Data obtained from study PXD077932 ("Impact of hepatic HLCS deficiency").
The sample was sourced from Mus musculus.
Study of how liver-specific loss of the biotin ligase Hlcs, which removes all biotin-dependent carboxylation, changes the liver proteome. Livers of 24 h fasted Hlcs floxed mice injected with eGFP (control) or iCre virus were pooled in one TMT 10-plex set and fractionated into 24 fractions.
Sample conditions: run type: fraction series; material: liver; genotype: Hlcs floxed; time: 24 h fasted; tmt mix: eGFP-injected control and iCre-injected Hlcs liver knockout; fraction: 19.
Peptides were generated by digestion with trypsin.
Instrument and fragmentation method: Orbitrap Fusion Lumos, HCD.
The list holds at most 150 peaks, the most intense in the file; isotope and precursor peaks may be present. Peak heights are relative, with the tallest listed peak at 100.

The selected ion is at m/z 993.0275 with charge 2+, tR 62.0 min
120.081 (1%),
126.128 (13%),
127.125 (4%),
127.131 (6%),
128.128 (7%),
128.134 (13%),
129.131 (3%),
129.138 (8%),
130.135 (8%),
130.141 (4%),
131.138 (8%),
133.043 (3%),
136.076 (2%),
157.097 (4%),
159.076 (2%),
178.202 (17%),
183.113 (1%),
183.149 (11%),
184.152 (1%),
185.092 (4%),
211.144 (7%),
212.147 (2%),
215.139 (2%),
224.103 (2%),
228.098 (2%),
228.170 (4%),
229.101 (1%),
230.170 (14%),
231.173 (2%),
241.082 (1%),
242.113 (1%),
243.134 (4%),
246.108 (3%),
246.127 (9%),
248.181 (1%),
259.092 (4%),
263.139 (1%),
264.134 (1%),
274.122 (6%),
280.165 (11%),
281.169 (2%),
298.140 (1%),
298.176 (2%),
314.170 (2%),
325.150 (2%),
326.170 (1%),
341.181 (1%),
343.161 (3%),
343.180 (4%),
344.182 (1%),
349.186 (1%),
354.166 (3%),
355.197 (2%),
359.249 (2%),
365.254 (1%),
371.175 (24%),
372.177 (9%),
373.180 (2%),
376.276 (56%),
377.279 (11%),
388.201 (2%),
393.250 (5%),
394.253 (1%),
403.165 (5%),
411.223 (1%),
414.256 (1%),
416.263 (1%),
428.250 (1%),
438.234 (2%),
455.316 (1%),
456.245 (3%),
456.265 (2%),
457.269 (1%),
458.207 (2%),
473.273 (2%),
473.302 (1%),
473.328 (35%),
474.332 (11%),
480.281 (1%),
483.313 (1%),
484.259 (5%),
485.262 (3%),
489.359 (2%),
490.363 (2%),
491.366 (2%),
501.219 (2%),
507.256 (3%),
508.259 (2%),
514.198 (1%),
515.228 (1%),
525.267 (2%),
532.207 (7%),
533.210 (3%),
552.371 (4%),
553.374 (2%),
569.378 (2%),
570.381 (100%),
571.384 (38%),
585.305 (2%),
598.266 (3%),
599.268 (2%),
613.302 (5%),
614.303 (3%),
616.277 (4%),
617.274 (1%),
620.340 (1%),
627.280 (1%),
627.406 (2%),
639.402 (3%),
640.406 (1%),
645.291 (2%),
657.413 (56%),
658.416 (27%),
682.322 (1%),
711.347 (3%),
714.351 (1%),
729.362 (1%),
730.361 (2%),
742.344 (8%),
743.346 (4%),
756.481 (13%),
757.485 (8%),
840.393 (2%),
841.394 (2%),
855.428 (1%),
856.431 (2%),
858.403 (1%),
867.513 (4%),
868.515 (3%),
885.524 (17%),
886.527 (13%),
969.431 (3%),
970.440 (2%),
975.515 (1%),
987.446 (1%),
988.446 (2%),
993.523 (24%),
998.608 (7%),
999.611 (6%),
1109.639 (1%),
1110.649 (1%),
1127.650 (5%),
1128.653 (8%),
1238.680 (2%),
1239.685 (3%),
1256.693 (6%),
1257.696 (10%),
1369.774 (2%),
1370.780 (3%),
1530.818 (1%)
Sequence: TGSPLC(+57.02)IEEIEVSPPK(+229.16) (almost certain, 99%)
Calculated monoisotopic mass: 1984.0390 Da
Cleavages seen: 14 of 15
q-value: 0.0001
Protein's organism: Mus musculus
Measured neutral mass: 1984.040 Da
Order taken from the database: T1-G2
Annotated peaks: {"570.381": "y3", "376.276": "y1", "657.413": "y4", "571.384": "y3 isotope", "473.328": "y2", "658.416": "y4 isotope", "371.175": "internal-PLC(+57.02)", "885.524": "y6", "230.170": "tag ion", "886.527": "y6 isotope", "756.481": "y5", "126.128": "tag reporter", "128.134": "tag reporter", "377.279": "y1 isotope", "474.332": "y2 isotope", "280.165": "internal-SPL-H2O", "183.149": "internal-PL-CO", "372.177": "internal-IEE", "246.127": "internal-LC(+57.02)-CO", "130.135": "tag reporter", "742.344": "internal-PLC(+57.02)IEE", "129.138": "tag reporter", "131.138": "tag reporter", "757.485": "y5 isotope", "211.144": "internal-PL", "532.207": "internal-C(+57.02)IEE", "998.608": "y7", "128.128": "tag reporter", "999.611": "y7 isotope", "127.131": "tag reporter", "1256.693": "y9", "274.122": "internal-LC(+57.02)", "484.259": "internal-PLC(+57.02)I", "613.302": "internal-PLC(+57.02)IE", "1127.650": "y8", "403.165": "internal-C(+57.02)IE", "867.513": "y6-H2O", "743.346": "internal-PLC(+57.02)IEE isotope", "243.134": "internal-IE", "552.371": "y3-H2O", "616.277": "b6", "259.092": "internal-EE", "130.141": "tag reporter", "185.092": "internal-SP", "157.097": "internal-SP-CO", "127.125": "tag reporter", "639.402": "y4-H2O", "868.515": "y6-H2O isotope", "133.043": "imm(C(cam))", "485.262": "internal-IEEI", "1370.780": "y10 isotope", "598.266": "b6-H2O", "129.131": "tag reporter", "456.245": "b5", "711.347": "b7-H2O", "969.431": "b9-H2O", "354.166": "internal-IEE-H2O", "246.108": "b3", "614.303": "internal-PLC(+57.02)IE isotope", "343.161": "b4", "533.210": "internal-C(+57.02)IEE isotope", "298.176": "internal-SPL", "599.268": "b6-H2O isotope", "231.173": "tag ion isotope", "970.440": "b9-H2O isotope", "281.169": "internal-SPL-H2O isotope", "438.234": "b5-H2O", "215.139": "internal-IE-CO", "325.150": "b4-H2O", "458.207": "internal-SPLC(+57.02)", "1369.774": "y10", "212.147": "internal-PL isotope", "359.249": "y1-NH3", "373.180": "internal-IEE isotope", "988.446": "b9 isotope", "228.098": "b3-H2O", "553.374": "y3-H2O isotope", "1238.680": "y9-H2O", "501.219": "internal-EEIE", "224.103": "internal-GSP-H2O", "355.197": "internal-GSPL", "840.393": "b8-H2O", "159.076": "b2", "640.406": "y4-H2O isotope", "987.446": "b9", "858.403": "b8", "729.362": "b7", "617.274": "b6 isotope", "242.113": "internal-GSP", "241.082": "internal-EE-H2O", "1109.639": "y8-H2O", "428.250": "a5", "620.340": "y9-NH3^2+", "1110.649": "y8-H2O isotope", "184.152": "internal-PL-CO isotope", "455.316": "y2-H2O"}